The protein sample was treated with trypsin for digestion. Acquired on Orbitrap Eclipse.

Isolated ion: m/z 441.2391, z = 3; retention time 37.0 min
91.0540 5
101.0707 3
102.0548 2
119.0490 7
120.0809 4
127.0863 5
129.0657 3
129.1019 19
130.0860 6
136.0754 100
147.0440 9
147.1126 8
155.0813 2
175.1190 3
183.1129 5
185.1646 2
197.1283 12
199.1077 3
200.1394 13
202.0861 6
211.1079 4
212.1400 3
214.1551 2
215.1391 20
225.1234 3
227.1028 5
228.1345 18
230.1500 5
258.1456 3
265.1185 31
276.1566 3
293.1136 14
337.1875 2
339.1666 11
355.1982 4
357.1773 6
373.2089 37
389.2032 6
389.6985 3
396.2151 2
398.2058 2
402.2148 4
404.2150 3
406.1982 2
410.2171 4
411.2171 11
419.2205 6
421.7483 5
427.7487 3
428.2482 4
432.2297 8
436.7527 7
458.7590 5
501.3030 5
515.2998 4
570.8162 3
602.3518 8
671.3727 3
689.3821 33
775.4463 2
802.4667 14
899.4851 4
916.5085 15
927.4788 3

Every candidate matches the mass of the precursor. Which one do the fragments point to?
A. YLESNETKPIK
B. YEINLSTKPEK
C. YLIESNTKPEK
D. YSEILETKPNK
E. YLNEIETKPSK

B. The number of matched b and y ions is 4 for A, 12 for B, 6 for C, 1 for D and 4 for E.

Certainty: 0.99
Identified fragments:
- Y immonium, 136.0754
- y3, 373.2089
- y6, 689.3821
- a2, 265.1185
- y1-H2O, 129.1019
- internal IN, 228.1345
- y8, 916.5085
- y7, 802.4667
- b2, 293.1136
- internal IN-CO, 200.1394
- internal EIN-H2O, 339.1666
- y5, 602.3518
- y1, 147.1126
- internal EIN, 357.1773
- y1-NH3, 130.0860
- internal PE, 227.1028
- internal TK, 230.1500
- y8 2+, 458.7590
- y4, 501.3030
- internal INLS, 428.2482
- y3-H2O, 355.1982
- y8-NH3, 899.4851
- y9 2+, 515.2998
- y2-H2O, 258.1456
- internal TK-H2O, 212.1400
- y10-H2O 2+, 570.8162
- internal PE-CO, 199.1077
- y6-H2O, 671.3727
- y2, 276.1566
- b3, 406.1982
- E immonium, 102.0548